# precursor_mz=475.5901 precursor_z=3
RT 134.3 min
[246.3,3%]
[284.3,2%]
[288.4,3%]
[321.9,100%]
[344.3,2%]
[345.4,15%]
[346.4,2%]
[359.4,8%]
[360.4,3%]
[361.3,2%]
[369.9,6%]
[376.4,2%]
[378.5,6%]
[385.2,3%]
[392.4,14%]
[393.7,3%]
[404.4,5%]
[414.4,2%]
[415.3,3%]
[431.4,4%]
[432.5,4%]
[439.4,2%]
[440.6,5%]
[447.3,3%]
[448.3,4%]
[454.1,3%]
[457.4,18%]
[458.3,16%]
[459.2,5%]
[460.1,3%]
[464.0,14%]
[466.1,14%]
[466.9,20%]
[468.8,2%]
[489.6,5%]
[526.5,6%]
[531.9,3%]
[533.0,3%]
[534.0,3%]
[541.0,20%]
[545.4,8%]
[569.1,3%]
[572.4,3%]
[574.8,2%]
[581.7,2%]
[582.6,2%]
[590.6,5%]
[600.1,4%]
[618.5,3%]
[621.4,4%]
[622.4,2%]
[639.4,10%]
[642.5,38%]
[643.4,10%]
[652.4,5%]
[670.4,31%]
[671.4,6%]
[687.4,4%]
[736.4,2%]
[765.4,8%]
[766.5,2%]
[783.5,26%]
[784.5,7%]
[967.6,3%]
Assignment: YLETYLPWAIR (99%)
Modified residues: none | Theoretical neutral mass: 1423.7500 Da | Precursor error: -1.1 ppm | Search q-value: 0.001 | Observed mass: 1423.748 Da | Order not shown by the fragments: Y1-L2, E3-Y5, A9-R11
Peak annotations: 359.4 [y3] | 545.4 [y4] | 642.5 [y5] | 321.9 [y5(2+)] | 574.8 [y9(2+)] | 670.4 [b5] | 783.5 [b6] | 392.4 [b6(2+)] | 652.4 [b5-H2O] | 765.4 [b6-H2O] | 360.4 [y3 M+1] | 643.4 [y5 M+1] | 671.4 [b5 M+1] | 766.5 [b6-H2O M+1] | 784.5 [b6 M+1]

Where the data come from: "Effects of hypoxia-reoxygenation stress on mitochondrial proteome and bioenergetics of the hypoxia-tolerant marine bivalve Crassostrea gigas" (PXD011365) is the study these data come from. Sample from Magallana gigas. Experimental condition: material: gill mitochondria; extract: phosphoprotein-enriched mitochondrial proteins. Digestion enzyme: trypsin. For these spectra the fragmentation method was CID. Fragment tolerance: 0.5 m/z.